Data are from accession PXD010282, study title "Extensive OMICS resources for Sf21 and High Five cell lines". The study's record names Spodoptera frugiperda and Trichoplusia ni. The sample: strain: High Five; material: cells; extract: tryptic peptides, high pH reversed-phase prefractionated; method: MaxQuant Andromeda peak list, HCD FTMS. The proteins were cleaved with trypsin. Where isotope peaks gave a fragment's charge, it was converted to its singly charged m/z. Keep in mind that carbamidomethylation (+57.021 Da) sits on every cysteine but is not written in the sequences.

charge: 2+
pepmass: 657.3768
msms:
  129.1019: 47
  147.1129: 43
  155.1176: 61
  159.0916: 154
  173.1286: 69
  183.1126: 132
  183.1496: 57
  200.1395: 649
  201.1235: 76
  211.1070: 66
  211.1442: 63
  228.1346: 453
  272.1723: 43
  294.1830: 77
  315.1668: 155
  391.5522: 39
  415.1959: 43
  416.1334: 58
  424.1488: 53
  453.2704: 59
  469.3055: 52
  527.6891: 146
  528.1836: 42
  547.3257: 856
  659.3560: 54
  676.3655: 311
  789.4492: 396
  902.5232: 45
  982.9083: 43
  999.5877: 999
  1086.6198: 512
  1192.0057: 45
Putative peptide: NISPLIEPGVFK
Confidence: secure
Modifications: none
Calculated monoisotopic mass: 1312.7391 Da
Matched intensity: 85%
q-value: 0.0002
Species: Trichoplusia ni
Neutral mass: 1312.739 Da
What each peak is:
999.5877: y9
547.3257: y5
200.1395: a2
1086.6198: y10
228.1346: b2
789.4492: y7
676.3655: y6
315.1668: b3
183.1126: internal IS-18
294.1830: y2
201.1235: internal IS
173.1286: internal IS-28
211.1070: b2-17
211.1442: internal PL
453.2704: internal PLIE
183.1496: internal PL-28
129.1019: y1-18
147.1129: y1